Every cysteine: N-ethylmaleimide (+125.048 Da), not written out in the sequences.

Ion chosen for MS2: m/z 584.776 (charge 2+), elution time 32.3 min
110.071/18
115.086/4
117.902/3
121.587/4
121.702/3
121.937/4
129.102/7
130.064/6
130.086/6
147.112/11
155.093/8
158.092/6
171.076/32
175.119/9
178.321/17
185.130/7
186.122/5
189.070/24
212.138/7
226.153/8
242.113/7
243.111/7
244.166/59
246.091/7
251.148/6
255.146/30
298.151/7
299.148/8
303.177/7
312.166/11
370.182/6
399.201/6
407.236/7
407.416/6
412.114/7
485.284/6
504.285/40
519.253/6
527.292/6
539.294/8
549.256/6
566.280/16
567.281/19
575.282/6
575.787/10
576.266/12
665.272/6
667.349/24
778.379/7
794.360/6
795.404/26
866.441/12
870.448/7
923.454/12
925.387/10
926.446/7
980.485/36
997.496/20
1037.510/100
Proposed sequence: MGGGAQYPYPK
Certainty: 99%
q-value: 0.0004
Precursor neutral mass: 1167.537 Da
Stretches of unproven order: none
Fragment assignments: 129.102 (y1-18), 130.086 (y1-17), 147.112 (y1), 189.070 (b2), 226.153 (y2-18), 243.111 (int. GGGA), 244.166 (y2), 246.091 (b3), 407.236 (y3), 504.285 (y4), 519.253 (y10^2+), 576.266 (precursor-17^2+), 665.272 (b7), 667.349 (y5), 778.379 (y6-17), 795.404 (y6), 866.441 (y7), 923.454 (y8), 925.387 (b9), 980.485 (y9), 1037.510 (y10)

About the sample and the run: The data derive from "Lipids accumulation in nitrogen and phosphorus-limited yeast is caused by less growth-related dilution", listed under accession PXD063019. Species listed for the study: Yarrowia lipolytica and Rhodotorula toruloides. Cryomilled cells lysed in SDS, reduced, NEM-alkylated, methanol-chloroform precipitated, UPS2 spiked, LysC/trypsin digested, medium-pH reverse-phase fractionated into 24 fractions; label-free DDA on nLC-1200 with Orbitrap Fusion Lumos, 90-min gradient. Sample conditions: strain: IFO0880; material: cells; method: label-free data-dependent acquisition, Orbitrap Fusion Lumos. The peptides come from proteins digested with trypsin. MS/MS fragmentation: HCD.